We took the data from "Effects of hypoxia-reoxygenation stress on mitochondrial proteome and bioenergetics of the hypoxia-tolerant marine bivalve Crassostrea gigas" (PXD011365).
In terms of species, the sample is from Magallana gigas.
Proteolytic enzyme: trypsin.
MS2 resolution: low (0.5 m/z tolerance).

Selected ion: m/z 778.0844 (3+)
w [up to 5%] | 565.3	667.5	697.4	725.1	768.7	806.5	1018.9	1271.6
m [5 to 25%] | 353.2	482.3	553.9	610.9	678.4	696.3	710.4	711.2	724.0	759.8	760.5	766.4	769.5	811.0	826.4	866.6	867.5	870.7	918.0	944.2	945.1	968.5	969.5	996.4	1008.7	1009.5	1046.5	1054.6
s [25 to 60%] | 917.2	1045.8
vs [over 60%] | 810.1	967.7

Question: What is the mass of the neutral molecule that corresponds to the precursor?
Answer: Taking the proton mass 1.00728 off the m/z and then multiplying by 3 gives 2331.231 Da.

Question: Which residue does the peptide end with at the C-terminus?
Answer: Lysine, symbol K.

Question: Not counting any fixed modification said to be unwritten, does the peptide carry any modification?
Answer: No, none.

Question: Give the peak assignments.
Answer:
b5-H2O: 482.3
y10^2+: 553.9
y11^2+: 610.9
y12^2+: 667.5
y19^3+: 678.4
b7-H2O: 696.3
b7-H2O M+1: 697.4
y13^2+: 724.0
y15^2+: 810.1
y16^2+: 866.6
y17^2+: 917.2
y18^2+: 967.7
y20^2+: 1045.8

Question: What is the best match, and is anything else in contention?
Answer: EIGVTTIGDIINPHIPLESDAK, almost certain, 99%

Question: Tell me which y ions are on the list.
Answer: y10, y11, y12, y13, y15, y16, y17, y18, y19 and y20.

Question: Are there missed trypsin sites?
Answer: None were missed.